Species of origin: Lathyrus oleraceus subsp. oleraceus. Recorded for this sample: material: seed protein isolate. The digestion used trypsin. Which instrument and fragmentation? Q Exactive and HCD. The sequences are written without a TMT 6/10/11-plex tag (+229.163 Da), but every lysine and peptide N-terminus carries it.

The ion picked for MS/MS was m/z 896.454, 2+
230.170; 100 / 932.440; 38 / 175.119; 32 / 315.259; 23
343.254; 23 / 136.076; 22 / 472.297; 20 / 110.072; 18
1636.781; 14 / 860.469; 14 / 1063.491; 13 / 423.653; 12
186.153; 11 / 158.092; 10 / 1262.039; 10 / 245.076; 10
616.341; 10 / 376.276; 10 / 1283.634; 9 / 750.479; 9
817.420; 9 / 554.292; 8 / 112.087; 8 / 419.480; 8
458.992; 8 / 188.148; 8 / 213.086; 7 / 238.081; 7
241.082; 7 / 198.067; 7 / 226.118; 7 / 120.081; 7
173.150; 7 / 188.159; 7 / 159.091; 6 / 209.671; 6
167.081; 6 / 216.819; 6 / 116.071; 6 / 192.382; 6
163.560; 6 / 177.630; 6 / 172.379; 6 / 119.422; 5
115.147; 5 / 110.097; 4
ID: IESEEDMLALQER
Estimated confidence: near certain
Formula: C72[13C]4H127N18[15N]O28S; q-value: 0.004; Protein match: peptidyl-tRNA hydrolase (KIW84_074054, A0A9D4VR98); Taxon: Pisum sativum
Peak assignments: immonium R-17 112.087 | y1-17 158.092 | y1 175.119 | whole tag 230.170 | a1 315.259 | b1 343.254 | b2 472.297 | y5 616.341 | b5 817.420 | y7 860.469 | b6 932.440 | b7 1063.491